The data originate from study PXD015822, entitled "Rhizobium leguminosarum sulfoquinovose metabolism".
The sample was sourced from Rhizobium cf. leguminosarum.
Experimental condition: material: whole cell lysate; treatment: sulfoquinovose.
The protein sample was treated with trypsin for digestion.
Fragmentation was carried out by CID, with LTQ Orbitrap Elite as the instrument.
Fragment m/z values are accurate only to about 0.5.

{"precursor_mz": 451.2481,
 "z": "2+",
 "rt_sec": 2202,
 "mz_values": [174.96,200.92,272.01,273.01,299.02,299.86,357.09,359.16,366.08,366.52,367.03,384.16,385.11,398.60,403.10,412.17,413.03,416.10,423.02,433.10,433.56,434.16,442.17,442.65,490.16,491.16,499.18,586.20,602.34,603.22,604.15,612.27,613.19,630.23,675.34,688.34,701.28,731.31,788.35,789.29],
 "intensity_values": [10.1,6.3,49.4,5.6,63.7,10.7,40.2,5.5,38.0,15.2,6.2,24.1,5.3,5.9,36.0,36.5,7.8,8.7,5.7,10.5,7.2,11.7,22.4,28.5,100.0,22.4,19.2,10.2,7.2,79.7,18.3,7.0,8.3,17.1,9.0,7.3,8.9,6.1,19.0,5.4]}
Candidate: LGQISMPR
How sure: confident
PTMs: none; Chemical formula: C38H68N12O11S; Theoretical neutral mass: 900.4851 Da; Matched intensity: 74%; Cleavages seen: 7 of 7; Precursor neutral mass: 900.482 Da; Order taken from the database: none
Fragment assignments:
174.96	y1+
272.01	y2+
299.02	b3+
366.08	y6++
384.16	a4+
403.10	y3+
412.17	b4+
413.03	b4+ 13C
442.17	parent-H2O++
490.16	y4+
491.16	y4+ 13C
499.18	b5+
586.20	y5-NH3+
603.22	y5+
604.15	y5+ 13C
612.27	b6-H2O+
613.19	b6-NH3+
630.23	b6+
731.31	y6+
788.35	y7+
789.29	y7+ 13C